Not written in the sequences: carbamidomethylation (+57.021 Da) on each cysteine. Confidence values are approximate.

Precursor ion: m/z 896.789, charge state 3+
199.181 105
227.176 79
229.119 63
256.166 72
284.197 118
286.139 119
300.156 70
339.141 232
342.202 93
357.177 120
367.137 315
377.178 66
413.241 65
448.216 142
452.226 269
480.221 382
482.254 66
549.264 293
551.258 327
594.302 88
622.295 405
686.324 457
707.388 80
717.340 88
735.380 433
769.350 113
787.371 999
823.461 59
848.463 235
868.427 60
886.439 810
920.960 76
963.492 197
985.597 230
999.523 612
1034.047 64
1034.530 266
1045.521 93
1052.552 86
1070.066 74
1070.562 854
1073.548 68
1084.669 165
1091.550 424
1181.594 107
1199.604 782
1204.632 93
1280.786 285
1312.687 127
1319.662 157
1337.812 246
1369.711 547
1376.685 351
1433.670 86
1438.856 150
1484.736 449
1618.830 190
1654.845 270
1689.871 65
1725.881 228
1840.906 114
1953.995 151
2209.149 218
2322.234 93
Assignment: GDGHLAALLDAGLDGLEALVTHTASDR, probability 99%
Modifications: none | Formula: C114H186N34O41 | Bond coverage: 21 of 26 | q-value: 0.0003 | From protein: SalK (SRIMR7_05920, A0ABY3YUM4) | Protein positions: 168-194 | Residues whose order the peaks leave open: G1-H4, S25-R27
Assignments:
internal-LL-CO 199.181
internal-LL 227.176
internal-LD 229.119
internal-LAA 256.166
internal-ALV 284.197
internal-GLD 286.139
internal-LDA 300.156
a4 339.141
internal-LLD 342.202
internal-LDAG 357.177
b4 367.137
y3 377.178
internal-ALLD 413.241
y4 448.216
a5 452.226
b5 480.221
b10++ 482.254
y5 549.264
b6 551.258
a7 594.302
b7 622.295
y6 686.324
a8 707.388
b8 735.380
y7 787.371
b9 848.463
y8-H2O 868.427
y8 886.439
y18++ 920.960
b10 963.492
y9 999.523
y20++ 1034.047
b11 1034.530
y10-H2O 1052.552
y10 1070.562
b12-H2O 1073.548
b12 1091.550
y11-H2O 1181.594
y11 1199.604
b13 1204.632
y12 1312.687
b14 1319.662
y13 1369.711
b15 1376.685
y14 1484.736
y16 1654.845
y17 1725.881
y18 1840.906
y19 1953.995
y22 2209.149
y23 2322.234

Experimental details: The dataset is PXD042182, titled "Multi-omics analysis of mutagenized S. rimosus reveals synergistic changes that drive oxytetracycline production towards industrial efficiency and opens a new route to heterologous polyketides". Biological source: Streptomyces rimosus subsp. rimosus. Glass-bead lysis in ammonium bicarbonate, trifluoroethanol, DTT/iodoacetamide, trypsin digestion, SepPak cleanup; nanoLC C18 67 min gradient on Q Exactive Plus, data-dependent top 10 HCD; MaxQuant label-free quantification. Sample conditions: material: cells. Proteins were subjected to digestion with trypsin. Peaks come from MaxQuant's processed lists, in which most multiply charged fragments are given as 1+.